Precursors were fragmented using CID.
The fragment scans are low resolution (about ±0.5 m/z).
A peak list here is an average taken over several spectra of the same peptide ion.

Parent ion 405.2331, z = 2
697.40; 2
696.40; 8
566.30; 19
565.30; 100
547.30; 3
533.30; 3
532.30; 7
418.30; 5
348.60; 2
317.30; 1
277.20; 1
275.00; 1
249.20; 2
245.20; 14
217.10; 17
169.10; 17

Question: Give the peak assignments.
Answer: y5 = 565.30, y5 iso1 = 566.30, a2 = 217.10, b2 = 245.20, y6 = 696.40, y4 = 418.30, y5-18 = 547.30, y6 iso1 = 697.40, y3 = 317.30

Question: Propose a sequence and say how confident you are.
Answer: LMFTIGK
Conf.: 99%
Alternatives: none

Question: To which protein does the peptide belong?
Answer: Glycogen phosphorylase (glgP, P0AC86), residues 25 to 31.

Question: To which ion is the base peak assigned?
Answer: The ion y5 accounts for m/z 565.30: the last 5 residues (FTIGK), charge 1+.